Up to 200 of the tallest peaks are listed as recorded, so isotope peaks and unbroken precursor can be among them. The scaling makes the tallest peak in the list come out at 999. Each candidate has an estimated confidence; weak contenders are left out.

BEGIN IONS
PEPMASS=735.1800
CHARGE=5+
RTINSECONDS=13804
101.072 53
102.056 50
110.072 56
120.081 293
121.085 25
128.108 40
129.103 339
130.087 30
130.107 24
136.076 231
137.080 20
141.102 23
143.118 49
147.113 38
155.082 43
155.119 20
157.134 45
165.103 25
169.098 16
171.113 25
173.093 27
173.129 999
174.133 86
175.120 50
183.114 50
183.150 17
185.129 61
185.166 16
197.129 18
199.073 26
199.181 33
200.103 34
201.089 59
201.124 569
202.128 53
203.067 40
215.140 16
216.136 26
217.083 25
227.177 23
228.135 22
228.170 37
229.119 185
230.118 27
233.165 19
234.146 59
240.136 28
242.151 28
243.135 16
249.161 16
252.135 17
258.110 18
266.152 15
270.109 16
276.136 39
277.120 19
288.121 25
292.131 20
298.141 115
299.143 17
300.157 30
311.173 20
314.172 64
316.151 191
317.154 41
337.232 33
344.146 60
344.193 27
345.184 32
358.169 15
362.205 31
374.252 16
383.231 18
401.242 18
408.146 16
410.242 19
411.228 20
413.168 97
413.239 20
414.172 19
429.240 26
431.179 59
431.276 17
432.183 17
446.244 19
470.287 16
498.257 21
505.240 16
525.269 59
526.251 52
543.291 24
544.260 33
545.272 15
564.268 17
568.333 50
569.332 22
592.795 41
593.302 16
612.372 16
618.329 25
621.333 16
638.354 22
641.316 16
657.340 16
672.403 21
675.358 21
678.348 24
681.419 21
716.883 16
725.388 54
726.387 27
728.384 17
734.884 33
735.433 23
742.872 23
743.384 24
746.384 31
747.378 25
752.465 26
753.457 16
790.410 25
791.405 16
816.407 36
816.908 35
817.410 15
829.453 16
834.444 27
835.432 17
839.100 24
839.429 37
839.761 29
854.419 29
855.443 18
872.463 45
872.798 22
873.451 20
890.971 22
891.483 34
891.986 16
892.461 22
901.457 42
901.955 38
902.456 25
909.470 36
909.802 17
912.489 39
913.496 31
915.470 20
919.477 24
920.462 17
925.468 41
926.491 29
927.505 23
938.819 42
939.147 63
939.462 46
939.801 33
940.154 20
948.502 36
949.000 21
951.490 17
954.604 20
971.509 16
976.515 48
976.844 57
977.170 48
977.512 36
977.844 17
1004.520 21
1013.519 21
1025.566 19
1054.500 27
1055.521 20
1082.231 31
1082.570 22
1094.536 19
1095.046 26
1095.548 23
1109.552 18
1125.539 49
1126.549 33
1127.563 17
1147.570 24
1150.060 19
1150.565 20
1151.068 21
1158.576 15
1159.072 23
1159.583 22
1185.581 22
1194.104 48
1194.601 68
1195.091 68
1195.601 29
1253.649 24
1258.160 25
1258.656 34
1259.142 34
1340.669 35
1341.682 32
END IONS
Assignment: SLDLDSIIAEVKAQYEDIAQKSKAEAESLYQSK as its M+1 isotope, 0.90
Chemical formula: C160H260N40O58
Intensity explained: 65%
Bonds covered: 25 of 32
Source protein: Keratin, type II cytoskeletal 1 (KRT1, P04264)
Species: Homo sapiens
Measured neutral mass: 3670.864 Da (M+1 peak)
Peak annotations: 147.113: y1 +K | 234.146: y2 +S | 362.205: y3 +Q | 525.269: y4 +Y | 638.354: y5 +L | 725.388: y6 +S | 854.419: y7 +E | 925.468: y8 +A | 1054.500: y9 +E | 1125.539: y10 +A | 1253.649: y11 +K | 1340.669: y12 +S | 834.444: y15++ +AQK | 890.971: y16++ +I | 948.502: y17++ +D | 1094.536: y19++ +YE | 1158.576: y20++ +Q | 1194.104: y21++ +A | 1258.160: y22++ +K | 839.100: y22+++ | 938.819: y25+++ +AEV | 976.515: y26+++ +I | 201.124: b2 +SL | 316.151: b3 +D | 429.240: b4 +L | 544.260: b5 +D | 129.103: y1-H2O | 130.087: y1-NH3 | 216.136: y2-H2O | 344.193: y3-H2O | 345.184: y3-NH3 | 173.093: y3-NH3++ | 621.333: y5-NH3 | 311.173: y5-NH3++ | 618.329: y11-H2O++ | 790.410: y14-NH3++ | 1004.520: y18-NH3++ | 1150.060: y20-NH3++ | 1185.581: y21-NH3++ | 183.114: b2-H2O | 298.141: b3-H2O | 411.228: b4-H2O | 526.251: b5-H2O | 173.129: a2 | 401.242: a4 | 157.134: IA-CO internal | 185.129: IA internal | 199.073: ES-H2O internal | 199.181: II-CO internal | 200.103: AQ internal | 201.089: AE internal | 203.067: DS internal | 217.083: ES internal | 227.177: II internal | 228.170: VK internal | 229.119: LD internal | 270.109: AES-H2O internal | 288.121: AES internal | 292.131: QY internal | 300.157: AEV internal | 314.172: IAE internal | 344.146: DLD internal | 408.146: YED internal | 413.239: IAEV internal | 431.179: DLDS internal | 101.072: imm Q | 102.056: imm E | 136.076: imm Y | 130.107: y1-H2O isotope | 137.080: imm Y isotope | 174.133: a2 isotope | 202.128: b2 isotope | 299.143: b3-H2O isotope | 317.154: b3 isotope | 432.183: DLDS internal isotope | 726.387: y6 isotope | 839.429: y22+++ isotope | 839.761: y22+++ 2nd isotope | 939.147: y25+++ isotope | 949.000: y17++ isotope | 976.844: y26+++ isotope | 977.170: y26+++ 2nd isotope | 977.512: y26+++ 3rd isotope | 1095.046: y19++ isotope | 1095.548: y19++ 2nd isotope | 1126.549: y10 isotope | 1150.565: y20-NH3++ isotope | 1151.068: y20-NH3++ 2nd isotope | 1159.072: y20++ isotope | 1159.583: y20++ 2nd isotope | 1194.601: y21++ isotope | 1258.656: y22++ isotope | 1341.682: y12 isotope

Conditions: Organism(s): Homo sapiens. Recorded for this sample: material: peripheral blood mononuclear cells; treatment: inflammatory stimulation; extract: nuclear proteins; method: Q Exactive LC-MS/MS. The sample was digested using trypsin. Spectra were acquired by HCD fragmentation.